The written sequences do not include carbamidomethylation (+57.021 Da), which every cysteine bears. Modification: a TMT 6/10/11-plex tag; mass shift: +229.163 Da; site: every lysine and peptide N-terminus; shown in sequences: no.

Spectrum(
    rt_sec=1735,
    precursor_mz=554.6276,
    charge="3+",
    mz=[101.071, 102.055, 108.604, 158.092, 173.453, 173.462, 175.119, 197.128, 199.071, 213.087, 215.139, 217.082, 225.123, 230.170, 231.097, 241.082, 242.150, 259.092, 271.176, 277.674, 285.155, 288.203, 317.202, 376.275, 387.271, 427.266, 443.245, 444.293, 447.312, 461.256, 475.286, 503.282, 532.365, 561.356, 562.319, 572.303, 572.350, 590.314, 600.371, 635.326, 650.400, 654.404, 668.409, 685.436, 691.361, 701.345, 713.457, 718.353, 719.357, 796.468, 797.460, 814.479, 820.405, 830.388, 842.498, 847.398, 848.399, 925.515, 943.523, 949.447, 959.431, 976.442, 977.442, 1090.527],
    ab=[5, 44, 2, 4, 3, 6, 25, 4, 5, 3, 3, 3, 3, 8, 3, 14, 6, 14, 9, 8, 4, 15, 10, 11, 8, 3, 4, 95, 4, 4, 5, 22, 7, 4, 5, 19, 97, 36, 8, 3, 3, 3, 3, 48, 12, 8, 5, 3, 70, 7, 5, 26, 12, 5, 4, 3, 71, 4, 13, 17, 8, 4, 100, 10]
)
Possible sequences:
  SWSEEELQGVLR, probability 0.99
PTMs: only the fixed ones
Precursor mass error: -0.8 ppm
Explained intensity: 89%
Precursor neutral mass: 1660.861 Da
Peak identities: 175.119 -> y1 +R; 288.203 -> y2 +L; 387.271 -> y3 +V; 444.293 -> y4 +G; 572.350 -> y5 +Q; 685.436 -> y6 +L; 814.479 -> y7 +E; 943.523 -> y8 +E; 317.202 -> b1 +S; 503.282 -> b2 +W; 590.314 -> b3 +S; 719.357 -> b4 +E; 848.399 -> b5 +E; 977.442 -> b6 +E; 1090.527 -> b7 +L; 158.092 -> y1-NH3; 271.176 -> y2-NH3; 427.266 -> y4-NH3; 668.409 -> y6-NH3; 796.468 -> y7-H2O; 925.515 -> y8-H2O; 572.303 -> b3-H2O; 701.345 -> b4-H2O; 830.388 -> b5-H2O; 959.431 -> b6-H2O; 475.286 -> a2; 562.319 -> a3; 691.361 -> a4; 820.405 -> a5; 949.447 -> a6; 199.071 -> internal SE-H2O; 217.082 -> internal SE; 231.097 -> internal EE-CO; 241.082 -> internal EE-H2O; 242.150 -> internal LQ; 259.092 -> internal EE; 285.155 -> internal QGV; 101.071 -> Imm-Q; 102.055 -> Imm-E; 230.170 -> tag ion

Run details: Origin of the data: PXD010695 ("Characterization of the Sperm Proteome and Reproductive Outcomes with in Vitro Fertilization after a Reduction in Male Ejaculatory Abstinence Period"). Species of origin: Homo sapiens. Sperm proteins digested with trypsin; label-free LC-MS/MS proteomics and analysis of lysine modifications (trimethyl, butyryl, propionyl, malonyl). Recorded for this sample: material: sperm from semen; clinical group: normal. The protease here was trypsin. The spectra come from Orbitrap Fusion, and fragmentation was by HCD.